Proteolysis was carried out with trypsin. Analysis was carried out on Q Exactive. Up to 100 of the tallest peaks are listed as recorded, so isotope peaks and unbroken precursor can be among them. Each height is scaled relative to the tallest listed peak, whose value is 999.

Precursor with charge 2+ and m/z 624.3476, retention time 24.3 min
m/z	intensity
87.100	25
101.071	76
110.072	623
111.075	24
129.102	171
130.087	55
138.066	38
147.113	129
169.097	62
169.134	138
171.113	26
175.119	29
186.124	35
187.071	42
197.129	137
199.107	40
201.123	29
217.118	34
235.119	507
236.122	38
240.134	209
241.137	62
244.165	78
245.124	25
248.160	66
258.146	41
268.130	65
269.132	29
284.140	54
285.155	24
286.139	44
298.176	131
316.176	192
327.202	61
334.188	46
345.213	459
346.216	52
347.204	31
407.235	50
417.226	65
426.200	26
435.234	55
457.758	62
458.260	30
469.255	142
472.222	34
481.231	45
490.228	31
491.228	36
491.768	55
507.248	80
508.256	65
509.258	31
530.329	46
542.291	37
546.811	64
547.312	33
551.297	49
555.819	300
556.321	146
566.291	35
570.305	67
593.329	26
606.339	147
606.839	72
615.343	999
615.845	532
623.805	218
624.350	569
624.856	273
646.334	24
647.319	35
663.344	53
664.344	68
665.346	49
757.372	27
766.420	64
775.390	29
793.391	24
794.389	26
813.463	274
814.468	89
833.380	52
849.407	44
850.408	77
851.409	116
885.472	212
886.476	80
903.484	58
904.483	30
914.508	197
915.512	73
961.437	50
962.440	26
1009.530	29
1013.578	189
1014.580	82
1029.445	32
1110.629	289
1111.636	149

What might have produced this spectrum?
HPVTPWGKPTK - high, 99%

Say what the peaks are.
110.072 -> H immonium, 111.075 -> H immonium isotope, 129.102 -> y1-H2O, 130.087 -> y1-NH3, 147.113 -> y1, 169.134 -> PV-CO internal, 171.113 -> TP-CO internal, 186.124 -> GK internal, 197.129 -> PV internal, 199.107 -> TP internal, 201.123 -> VT internal, 235.119 -> b2, 236.122 -> b2 isotope, 248.160 -> y2, 284.140 -> PW internal, 298.176 -> PVT internal, 316.176 -> b3-H2O, 327.202 -> y3-H2O, 334.188 -> b3, 345.213 -> y3, 346.216 -> y3 isotope, 407.235 -> y7^2+, 417.226 -> b4-H2O, 435.234 -> b4, 457.758 -> y8^2+, 458.260 -> y8^2+ isotope, 469.255 -> PWGK internal, 491.768 -> b9-H2O^2+, 530.329 -> y5, 542.291 -> b10-H2O^2+, 546.811 -> y10-H2O^2+, 547.312 -> y10-H2O^2+ isotope, 551.297 -> b10^2+, 555.819 -> y10^2+, 556.321 -> y10^2+ isotope, 615.343 -> prec-H2O^2+, 615.845 -> prec-H2O^2+ isotope, 624.350 -> prec^2+, 624.856 -> prec^2+ isotope, 757.372 -> b7-H2O, 775.390 -> b7, 813.463 -> y7, 814.468 -> y7 isotope, 885.472 -> b8-H2O, 886.476 -> b8-H2O isotope, 903.484 -> b8, 904.483 -> b8 isotope, 914.508 -> y8, 915.512 -> y8 isotope, 1013.578 -> y9, 1014.580 -> y9 isotope, 1110.629 -> y10, 1111.636 -> y10 isotope

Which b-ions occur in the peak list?
b2, b3, b4, b7, b8 and b10.

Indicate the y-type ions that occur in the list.
y1, y2, y3, y5, y7, y8, y9 and y10.